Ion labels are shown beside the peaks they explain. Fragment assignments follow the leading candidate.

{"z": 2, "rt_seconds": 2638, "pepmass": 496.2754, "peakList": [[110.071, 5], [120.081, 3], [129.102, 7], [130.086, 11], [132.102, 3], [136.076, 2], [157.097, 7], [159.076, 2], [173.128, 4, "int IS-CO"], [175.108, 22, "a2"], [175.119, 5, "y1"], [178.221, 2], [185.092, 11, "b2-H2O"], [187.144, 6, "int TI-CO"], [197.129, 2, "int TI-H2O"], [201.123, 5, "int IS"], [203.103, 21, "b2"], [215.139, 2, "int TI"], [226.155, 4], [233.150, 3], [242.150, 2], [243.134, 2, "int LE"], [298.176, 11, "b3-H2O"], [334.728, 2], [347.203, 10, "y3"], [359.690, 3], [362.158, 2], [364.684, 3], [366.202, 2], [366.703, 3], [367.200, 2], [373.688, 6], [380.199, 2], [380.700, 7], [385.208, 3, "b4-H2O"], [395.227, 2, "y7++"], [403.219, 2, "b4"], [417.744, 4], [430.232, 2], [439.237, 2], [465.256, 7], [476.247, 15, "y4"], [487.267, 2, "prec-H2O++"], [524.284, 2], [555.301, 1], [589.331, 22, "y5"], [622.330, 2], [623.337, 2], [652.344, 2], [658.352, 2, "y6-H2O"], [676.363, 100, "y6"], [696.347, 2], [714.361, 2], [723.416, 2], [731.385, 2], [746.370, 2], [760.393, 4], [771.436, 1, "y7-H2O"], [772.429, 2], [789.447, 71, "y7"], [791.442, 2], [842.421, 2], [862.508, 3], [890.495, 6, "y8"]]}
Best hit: TTISLETAR (very high)
Modifications: none
Mass error: +1.7 ppm
Bonds covered: 7 of 8
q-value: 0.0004
Protein: Uncharacterized protein C1orf54 (C1orf54, Q8WWF1)
Protein's organism: Homo sapiens
Order not fixed by the main ion series: T7-A8

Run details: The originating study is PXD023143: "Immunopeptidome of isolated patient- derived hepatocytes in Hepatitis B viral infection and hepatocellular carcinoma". Species of origin: Homo sapiens. Was there a digestion step? No, the peptides were measured without protease treatment. Note that the data were acquired on Orbitrap Fusion Lumos with HCD fragmentation.